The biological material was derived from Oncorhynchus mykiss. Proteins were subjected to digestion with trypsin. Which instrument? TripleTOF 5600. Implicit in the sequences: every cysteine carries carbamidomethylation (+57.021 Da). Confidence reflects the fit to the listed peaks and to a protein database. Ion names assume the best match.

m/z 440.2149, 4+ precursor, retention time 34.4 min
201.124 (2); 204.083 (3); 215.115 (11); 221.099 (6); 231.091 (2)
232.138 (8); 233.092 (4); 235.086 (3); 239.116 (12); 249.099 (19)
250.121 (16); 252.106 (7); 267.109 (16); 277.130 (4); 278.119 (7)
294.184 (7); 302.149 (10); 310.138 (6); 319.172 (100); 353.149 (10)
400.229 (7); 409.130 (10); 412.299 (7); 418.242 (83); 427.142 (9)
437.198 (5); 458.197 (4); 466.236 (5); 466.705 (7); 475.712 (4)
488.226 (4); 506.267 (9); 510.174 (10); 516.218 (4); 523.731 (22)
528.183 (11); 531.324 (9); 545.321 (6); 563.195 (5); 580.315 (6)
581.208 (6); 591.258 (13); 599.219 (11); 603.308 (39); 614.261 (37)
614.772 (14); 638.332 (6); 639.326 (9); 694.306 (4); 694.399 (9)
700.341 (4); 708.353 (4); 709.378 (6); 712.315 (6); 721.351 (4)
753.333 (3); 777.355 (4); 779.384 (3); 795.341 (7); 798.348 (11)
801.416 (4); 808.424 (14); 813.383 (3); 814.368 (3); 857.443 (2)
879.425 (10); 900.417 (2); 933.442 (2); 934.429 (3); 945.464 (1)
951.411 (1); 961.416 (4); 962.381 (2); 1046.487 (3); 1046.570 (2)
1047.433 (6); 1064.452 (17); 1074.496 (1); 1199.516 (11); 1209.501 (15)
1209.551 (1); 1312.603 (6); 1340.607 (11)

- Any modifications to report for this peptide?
  Negative.

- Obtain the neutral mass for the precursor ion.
  (m/z − 1.00728) × 4 = 1756.830 Da.

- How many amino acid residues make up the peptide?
  Its length is 15 residues.

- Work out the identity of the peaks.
  y2-NH3 215.115 | y2 232.138 | a2 239.116 | b2-H2O 249.099 | b2 267.109 | y3-NH3 302.149 | y3 319.172 | y4-H2O 400.229 | b3-H2O 409.130 | y4 418.242 | b3 427.142 | b8-H2O++ 466.705 | b8++ 475.712 | b4-H2O 510.174 | THNY internal 516.218 | b9-H2O++ 523.731 | b4 528.183 | y5 531.324 | y10++ 580.315 | b5-H2O 581.208 | b5 599.219 | b10++ 614.261 | b6-H2O 694.306 | y6 694.399 | b6 712.315 | b7-H2O 795.341 | y7 808.424 | prec++ 879.425 | b9-NH3 1047.433 | b9 1064.452 | b10-H2O 1209.501 | a11 1312.603 | b11 1340.607

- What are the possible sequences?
  EHCTAITHNYLVSGR (very high)